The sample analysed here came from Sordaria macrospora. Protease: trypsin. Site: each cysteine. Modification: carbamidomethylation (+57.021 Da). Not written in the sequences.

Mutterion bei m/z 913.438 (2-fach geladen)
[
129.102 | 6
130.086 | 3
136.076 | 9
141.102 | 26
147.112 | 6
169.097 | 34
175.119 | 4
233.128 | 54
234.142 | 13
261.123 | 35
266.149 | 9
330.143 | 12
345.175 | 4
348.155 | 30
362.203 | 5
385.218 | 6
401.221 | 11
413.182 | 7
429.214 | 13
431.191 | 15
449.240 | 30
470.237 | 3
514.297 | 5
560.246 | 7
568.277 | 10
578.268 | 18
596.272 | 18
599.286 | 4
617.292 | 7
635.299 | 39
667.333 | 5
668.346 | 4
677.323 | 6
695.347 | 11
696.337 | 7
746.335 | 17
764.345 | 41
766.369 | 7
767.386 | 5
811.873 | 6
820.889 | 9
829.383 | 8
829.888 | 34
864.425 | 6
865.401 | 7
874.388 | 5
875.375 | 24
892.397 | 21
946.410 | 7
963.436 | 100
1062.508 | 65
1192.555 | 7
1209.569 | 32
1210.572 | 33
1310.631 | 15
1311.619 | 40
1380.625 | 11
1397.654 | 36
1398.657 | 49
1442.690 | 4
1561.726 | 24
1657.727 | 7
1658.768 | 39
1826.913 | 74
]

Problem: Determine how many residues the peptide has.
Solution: The peptide has 17 residues.

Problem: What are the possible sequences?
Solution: PAPYSTFVAQEGESQSK
Est. probability: 0.99

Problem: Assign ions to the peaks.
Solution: y1-H2O+ (129.10), y1-NH3+ (130.09), Y immonium (136.08), a2+ (141.10), y1+ (147.11), b2+ (169.10), int. PY-CO (233.13), y2+ (234.14), int. PY (261.12), b3+ (266.15), int. PYS-H2O (330.14), y3-NH3+ (345.18), int. PYS (348.16), y3+ (362.20), b4+ (429.21), y4+ (449.24), y5+ (578.27), int. PYSTF (596.27), b6-H2O+ (599.29), b6+ (617.29), y6+ (635.30), y7-H2O+ (746.34), y7+ (764.35), y15++ (829.38), y8-H2O+ (874.39), y8-NH3+ (875.38), y8+ (892.40), y9-NH3+ (946.41), y9+ (963.44), b10+ (1062.51), y11-NH3+ (1192.56), y11+ (1209.57), y11+ isotope (1210.57), y12+ (1310.63), y13-NH3+ (1380.63), y13+ (1397.65), y13+ isotope (1398.66)